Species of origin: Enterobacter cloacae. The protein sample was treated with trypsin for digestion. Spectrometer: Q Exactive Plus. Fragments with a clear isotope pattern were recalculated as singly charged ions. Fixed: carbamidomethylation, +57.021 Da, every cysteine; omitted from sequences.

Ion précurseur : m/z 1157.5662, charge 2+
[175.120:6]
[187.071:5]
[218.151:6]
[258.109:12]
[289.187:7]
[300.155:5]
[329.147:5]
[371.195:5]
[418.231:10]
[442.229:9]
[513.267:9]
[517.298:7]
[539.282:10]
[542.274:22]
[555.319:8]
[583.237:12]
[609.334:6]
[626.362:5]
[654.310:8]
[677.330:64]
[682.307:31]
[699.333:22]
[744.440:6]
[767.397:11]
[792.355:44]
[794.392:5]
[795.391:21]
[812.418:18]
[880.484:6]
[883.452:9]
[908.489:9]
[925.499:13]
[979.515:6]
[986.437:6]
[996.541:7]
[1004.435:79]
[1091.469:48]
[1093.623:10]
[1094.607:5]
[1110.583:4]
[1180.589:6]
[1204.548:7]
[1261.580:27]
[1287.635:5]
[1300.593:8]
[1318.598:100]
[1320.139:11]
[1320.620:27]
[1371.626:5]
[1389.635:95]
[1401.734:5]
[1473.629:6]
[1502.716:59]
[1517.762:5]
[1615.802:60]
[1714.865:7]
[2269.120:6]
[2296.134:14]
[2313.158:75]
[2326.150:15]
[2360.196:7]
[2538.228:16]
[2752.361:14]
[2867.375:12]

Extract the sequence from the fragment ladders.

The 2+ precursor ion, m/z 1157.5662, has neutral mass 2313.118 Da.

y series, C-terminal end first, starting from the mass of water plus a proton (19.018):
y2 218.151: +199.133 = perhaps A + K (order unknown)
y3 289.187: +71.036 = A
y4 418.231: +129.044 = E
y5 517.298: +99.067 = V
y6 677.330: +160.032 = C(+57.02)
y7 792.355: +115.025 = a gap consistent with D
y9 1004.435: +212.080 = perhaps D + P (order unknown)
y10 1091.469: +87.034 = S
y11 1204.548: +113.079 = L/I
y12 1261.580: +57.032 = G
y13 1318.598: +57.018 = G
y14 1389.635: +71.037 = A
y15 1502.716: +113.081 = L/I
y16 1615.802: +113.086 = L/I
y17 1714.865: +99.063 = V
Intact peptide (MH+) less the final y ion: 599.26 = a gap, left open

The b-ion series, read from the N-terminus, with a start of 1.007 (one proton):
b(n) 187.071: +186.064 = perhaps W, or A + D, or E + G (order unknown)
b(n) 258.109: +71.038 = A
b(n) 371.195: +113.086 = L/I
b(n) 699.333: +328.138 = a gap, left open
b(n) 812.418: +113.085 = L/I
b(n) 925.499: +113.081 = L/I
b(n) 996.541: +71.042 = A
b(n) 1110.583: +114.042 = a gap consistent with N, or G + G

Given the precursor mass, the b ion at 371.195 and the y ion at 1714.865 break bonds that are 229.07 apart: perhaps D + N (order unknown)

Combined: <gap 186.064>AL<gap 229.07>VLLAGGLS<gap 212.080><gap 115.025>CVEA<gap 199.133>. These steps give only the mass of each gap. Any L could be I.

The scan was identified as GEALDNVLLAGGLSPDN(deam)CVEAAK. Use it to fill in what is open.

186.064 Da is GE, whose residues add up to 186.064.
229.07 Da is DN, whose residues add up to 229.070.
212.080 Da is PD, whose residues add up to 212.080.
115.025 Da is N(deam), whose residues add up to 115.027.
199.133 Da is AK, whose residues add up to 199.132.
The whole peptide comes to 2313.116 Da, against 2313.118 measured.

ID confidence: 99%
Peaks accounted for: 218.15 = y2, 289.19 = y3, 418.23 = y4, 517.30 = y5, 677.33 = y6, 792.36 = y7, 1004.44 = y9, 1091.47 = y10, 1204.55 = y11, 1261.58 = y12, 1318.60 = y13, 1389.64 = y14, 1502.72 = y15, 1615.80 = y16, 1714.87 = y17, 187.07 = b2, 258.11 = b3, 371.20 = b4, 699.33 = b7, 812.42 = b8, 925.50 = b9, 996.54 = b10, 1110.58 = b12, 986.44 = y9-18, 1300.59 = y13-18, 1371.63 = y14-18, 583.24 = b6-17, 682.31 = b7-17, 795.39 = b8-17, 979.52 = b10-17, 300.16 = ALD internal, 329.15 = DNV internal, 442.23 = LDNV internal